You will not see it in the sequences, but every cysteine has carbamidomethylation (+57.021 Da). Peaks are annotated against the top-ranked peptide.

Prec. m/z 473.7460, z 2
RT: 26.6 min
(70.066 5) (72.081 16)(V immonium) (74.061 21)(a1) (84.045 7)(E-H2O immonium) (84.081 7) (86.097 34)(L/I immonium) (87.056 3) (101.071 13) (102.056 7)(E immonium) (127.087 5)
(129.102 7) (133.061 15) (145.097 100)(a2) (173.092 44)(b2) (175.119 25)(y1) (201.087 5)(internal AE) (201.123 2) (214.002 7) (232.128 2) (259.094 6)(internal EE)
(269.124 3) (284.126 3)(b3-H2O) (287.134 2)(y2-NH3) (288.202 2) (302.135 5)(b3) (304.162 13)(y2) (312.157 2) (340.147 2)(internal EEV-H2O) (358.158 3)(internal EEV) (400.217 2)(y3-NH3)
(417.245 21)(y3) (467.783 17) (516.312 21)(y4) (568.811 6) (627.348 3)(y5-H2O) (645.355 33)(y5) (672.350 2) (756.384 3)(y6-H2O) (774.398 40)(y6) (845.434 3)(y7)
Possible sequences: {"TAEEVIER": "99%"}
Mods: none
Molecular formula: C39H67N11O16
Theoretical neutral mass: 945.4767 Da
Error: +0.8 ppm
Matched intensity: 81%
Bonds covered: 7 of 7
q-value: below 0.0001
Neutral mass: 945.477 Da
Residues the ladder does not order: none

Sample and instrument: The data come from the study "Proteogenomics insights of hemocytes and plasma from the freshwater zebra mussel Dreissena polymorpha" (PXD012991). Sample origin: Dreissena polymorpha. Proteins were digested with trypsin. Measured on Q Exactive.